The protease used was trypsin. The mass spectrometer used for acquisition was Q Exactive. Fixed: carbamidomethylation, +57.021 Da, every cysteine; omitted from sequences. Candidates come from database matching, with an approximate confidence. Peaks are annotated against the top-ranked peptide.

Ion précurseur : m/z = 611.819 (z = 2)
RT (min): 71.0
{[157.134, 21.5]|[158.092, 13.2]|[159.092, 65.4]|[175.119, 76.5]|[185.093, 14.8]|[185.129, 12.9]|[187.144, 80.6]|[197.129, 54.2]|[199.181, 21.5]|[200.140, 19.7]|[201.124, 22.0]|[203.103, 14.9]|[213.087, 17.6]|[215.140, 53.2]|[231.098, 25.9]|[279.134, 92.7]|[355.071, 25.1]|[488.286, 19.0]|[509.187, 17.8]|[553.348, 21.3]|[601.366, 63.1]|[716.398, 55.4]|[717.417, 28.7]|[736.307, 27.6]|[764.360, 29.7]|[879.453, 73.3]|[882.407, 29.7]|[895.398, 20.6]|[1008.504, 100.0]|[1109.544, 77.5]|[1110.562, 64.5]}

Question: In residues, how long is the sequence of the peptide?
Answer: A total of 10 residues.

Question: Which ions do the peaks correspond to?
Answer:
mz,ion
1008.504,y8
187.144,a2
1109.544,y9
175.119,y1
879.453,y7
601.366,y5
716.398,y6
197.129,b2-H2O
215.140,b2
231.098,internal-TE
488.286,y4
509.187,internal-TEYD
213.087,internal-TE-H2O
203.103,internal-TE-CO
158.092,y1-NH3

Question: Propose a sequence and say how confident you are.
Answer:
- ITEYDLVVDR, high, 99%

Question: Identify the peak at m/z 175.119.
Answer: That's y1 at m/z 175.119, in other words the last residue (R), charge 1+.